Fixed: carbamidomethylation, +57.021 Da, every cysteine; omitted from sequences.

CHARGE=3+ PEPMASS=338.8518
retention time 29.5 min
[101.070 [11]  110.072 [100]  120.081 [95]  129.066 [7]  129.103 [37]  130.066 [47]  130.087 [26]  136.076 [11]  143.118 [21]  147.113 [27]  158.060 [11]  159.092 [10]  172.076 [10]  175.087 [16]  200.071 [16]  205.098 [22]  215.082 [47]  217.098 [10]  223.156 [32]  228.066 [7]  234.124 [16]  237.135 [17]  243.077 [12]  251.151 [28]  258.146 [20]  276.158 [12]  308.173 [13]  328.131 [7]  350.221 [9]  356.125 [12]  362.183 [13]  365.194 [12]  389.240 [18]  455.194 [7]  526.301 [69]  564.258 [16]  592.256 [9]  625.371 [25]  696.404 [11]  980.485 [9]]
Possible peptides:
* NFGAVHIEK, 99%
Modified residues: none; Formula: C46H71N13O13; Mass error: +4.1 ppm; Matched intensity: 73%; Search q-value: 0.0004; Protein match: V-type ATP synthase subunit I (HMPREF9195_00226, A0AA87TFG3); Position in protein: 26-34; Precursor neutral mass: 1013.534 Da; Order taken from the database: N1-G3
Peak labels: 101.070 -> int GA-CO, 110.072 -> imm. H, 120.081 -> imm. F, 129.066 -> int GA, 129.103 -> y1-H2O, 130.066 -> y2-NH3++, 130.087 -> y1-NH3, 147.113 -> y1, 205.098 -> int FG, 223.156 -> int HI-CO, 234.124 -> a2, 237.135 -> int VH, 251.151 -> int HI, 258.146 -> y2-H2O, 276.158 -> y2, 308.173 -> int AVH, 350.221 -> int VHI, 365.194 -> int GAVH, 389.240 -> y3, 526.301 -> y4, 625.371 -> y5, 696.404 -> y6

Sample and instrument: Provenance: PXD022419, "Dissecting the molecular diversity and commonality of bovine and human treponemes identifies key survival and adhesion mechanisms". Recorded for this sample: organism: Treponema sp. T19; material: cell pellet. Digestion of the proteins employed trypsin. These spectra were measured on Q Exactive.